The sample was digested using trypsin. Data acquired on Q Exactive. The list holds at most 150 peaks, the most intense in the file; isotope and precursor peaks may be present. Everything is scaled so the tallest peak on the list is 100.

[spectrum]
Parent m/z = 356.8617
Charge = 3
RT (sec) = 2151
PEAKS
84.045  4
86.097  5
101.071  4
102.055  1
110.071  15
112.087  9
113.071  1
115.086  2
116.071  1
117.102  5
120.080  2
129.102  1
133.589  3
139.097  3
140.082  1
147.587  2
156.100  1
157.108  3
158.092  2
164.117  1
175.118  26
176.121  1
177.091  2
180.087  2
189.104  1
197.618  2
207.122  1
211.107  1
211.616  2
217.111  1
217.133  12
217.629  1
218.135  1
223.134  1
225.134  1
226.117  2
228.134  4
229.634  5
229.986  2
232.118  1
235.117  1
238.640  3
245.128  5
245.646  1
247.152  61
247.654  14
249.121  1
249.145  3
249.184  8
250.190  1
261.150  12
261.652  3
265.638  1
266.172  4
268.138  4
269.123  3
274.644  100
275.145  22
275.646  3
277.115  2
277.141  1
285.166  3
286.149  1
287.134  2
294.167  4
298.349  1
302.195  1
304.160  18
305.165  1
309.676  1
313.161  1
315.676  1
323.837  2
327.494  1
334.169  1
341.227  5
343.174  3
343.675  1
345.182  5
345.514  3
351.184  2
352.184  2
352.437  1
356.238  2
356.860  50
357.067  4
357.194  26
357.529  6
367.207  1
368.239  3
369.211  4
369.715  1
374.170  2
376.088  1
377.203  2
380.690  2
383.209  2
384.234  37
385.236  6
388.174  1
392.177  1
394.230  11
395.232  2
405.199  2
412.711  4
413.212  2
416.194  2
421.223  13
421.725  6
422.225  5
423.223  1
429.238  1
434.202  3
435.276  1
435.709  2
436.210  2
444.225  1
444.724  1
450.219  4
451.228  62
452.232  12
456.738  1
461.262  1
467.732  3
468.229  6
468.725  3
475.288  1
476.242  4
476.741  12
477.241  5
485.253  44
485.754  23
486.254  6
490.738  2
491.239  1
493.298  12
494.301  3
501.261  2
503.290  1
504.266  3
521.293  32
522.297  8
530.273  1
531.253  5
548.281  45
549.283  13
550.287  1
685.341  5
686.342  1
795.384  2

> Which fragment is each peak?
  84.045 Imm-E-H2O
  101.071 Imm-Q
  102.055 Imm-E
  110.071 Imm-H
  112.087 Imm-R-NH3
  120.080 Imm-F
  157.108 y1-H2O
  158.092 y1-NH3
  175.118 y1
  176.121 y1 M+1
  207.122 int. HP-CO
  211.107 b2-NH3
  217.111 y3-H2O^2+
  217.133 int. PF-CO
  218.135 int. PF-CO M+1
  226.117 y3^2+
  228.134 b2
  235.117 int. HP
  245.128 int. PF
  249.121 int. FE-CO
  261.150 b4^2+
  261.652 b4^2+ M+1
  265.638 y4-H2O^2+
  266.172 int. RH-CO
  274.644 y4^2+
  275.145 y4^2+ M+1
  275.646 y4^2+ M+2
  277.115 int. FE
  285.166 int. QR
  286.149 y2-H2O
  287.134 y2-NH3
  294.167 int. RH
  304.160 y2
  305.165 y2 M+1
  309.676 b5^2+
  323.837 y7^3+
  334.169 y5-H2O^2+
  343.174 y5^2+
  343.675 y5^2+ M+1
  351.184 prec-NH3^3+
  356.860 prec^3+
  357.194 prec^3+ M+1
  357.529 prec^3+ M+2
  367.207 b3-NH3
  374.170 int. PFE
  383.209 b6^2+
  384.234 b3
  385.236 b3 M+1
  412.711 y6-NH3^2+
  413.212 y6-NH3^2+ M+1
  421.223 y6^2+
  421.725 y6^2+ M+1
  422.225 int. QRH
  434.202 y3-NH3
  451.228 y3
  452.232 y3 M+1
  476.741 y7-NH3^2+
  477.241 y7-NH3^2+ M+1
  485.253 y7^2+
  485.754 y7^2+ M+1
  486.254 y7^2+ M+2
  493.298 a4
  494.301 a4 M+1
  504.266 b4-NH3
  521.293 b4
  522.297 b4 M+1
  530.273 y4-H2O
  531.253 y4-NH3
  548.281 y4
  549.283 y4 M+1
  550.287 y4 M+2
  685.341 y5
  686.342 y5 M+1

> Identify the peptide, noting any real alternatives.
VQRHPFER
Assignment confidence: secure
Lower-ranked matches: -